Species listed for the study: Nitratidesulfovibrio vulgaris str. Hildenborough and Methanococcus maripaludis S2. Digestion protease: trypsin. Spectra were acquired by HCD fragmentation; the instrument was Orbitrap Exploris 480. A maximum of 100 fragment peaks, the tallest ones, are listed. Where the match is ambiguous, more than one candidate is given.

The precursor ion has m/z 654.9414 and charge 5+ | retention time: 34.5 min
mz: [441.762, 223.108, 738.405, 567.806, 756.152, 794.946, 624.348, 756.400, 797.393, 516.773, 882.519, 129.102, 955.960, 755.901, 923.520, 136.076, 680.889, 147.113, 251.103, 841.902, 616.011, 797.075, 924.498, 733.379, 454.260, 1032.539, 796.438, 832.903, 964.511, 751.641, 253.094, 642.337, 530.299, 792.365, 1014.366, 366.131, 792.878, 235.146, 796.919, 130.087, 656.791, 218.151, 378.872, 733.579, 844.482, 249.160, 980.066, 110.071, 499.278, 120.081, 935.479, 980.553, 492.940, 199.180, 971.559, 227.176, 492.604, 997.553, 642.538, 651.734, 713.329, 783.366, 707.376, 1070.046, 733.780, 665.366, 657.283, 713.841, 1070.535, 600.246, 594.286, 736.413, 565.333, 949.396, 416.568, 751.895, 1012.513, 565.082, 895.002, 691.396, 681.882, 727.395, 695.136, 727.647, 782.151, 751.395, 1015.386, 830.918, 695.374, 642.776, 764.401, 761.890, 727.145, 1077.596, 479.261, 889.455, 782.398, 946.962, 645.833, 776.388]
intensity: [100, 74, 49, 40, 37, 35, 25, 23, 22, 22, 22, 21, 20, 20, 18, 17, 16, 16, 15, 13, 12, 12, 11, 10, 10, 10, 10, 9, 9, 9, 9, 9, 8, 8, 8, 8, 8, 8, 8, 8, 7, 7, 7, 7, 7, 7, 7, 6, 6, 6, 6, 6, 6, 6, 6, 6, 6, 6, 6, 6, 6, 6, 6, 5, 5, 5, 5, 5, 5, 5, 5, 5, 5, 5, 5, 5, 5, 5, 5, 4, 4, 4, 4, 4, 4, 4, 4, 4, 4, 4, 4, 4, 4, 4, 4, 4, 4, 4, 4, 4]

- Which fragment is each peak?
  147.113 = y1 +K, 218.151 = y2 +A, 882.519 = y9, 441.762 = y9^2+, 997.553 = y10 +D, 499.278 = y10^2+, 567.806 = y11^2+ +H, 378.872 = y11^3+, 624.348 = y12^2+ +L, 416.568 = y12^3+, 680.889 = y13^2+ +I, 454.260 = y13^3+, 738.405 = y14^2+ +D, 492.604 = y14^3+, 794.946 = y15^2+ +I, 530.299 = y15^3+, 844.482 = y16^2+ +V, 895.002 = y17^2+ +T, 923.520 = y18^2+ +G, 616.011 = y18^3+, 980.066 = y19^2+ +L, 691.396 = y20^3+ +I, 251.103 = b2 +SY, 366.131 = b3 +D, 1014.366 = b8, 600.246 = b10^2+ +GK, 656.791 = b11^2+ +I, 713.329 = b12^2+ +L, 792.365 = b14^2+ +GT, 841.902 = b15^2+ +V, 955.960 = b17^2+ +ID, 1012.513 = b18^2+ +I, 129.102 = y1-18, 130.087 = y1-17, 783.366 = b14-18^2+, 832.903 = b15-18^2+, 946.962 = b17-18^2+, 223.108 = a2, 199.180 = IL-28 internal, 227.176 = IL internal, 253.094 = HD internal, 479.261 = DILH internal, 110.071 = imm H, 136.076 = imm Y, 492.940 = y14^3+ M+1

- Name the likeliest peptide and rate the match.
  - SYDEM(ox)EKDGKILGTVIDILHDPGRSAPVAK, probability 0.99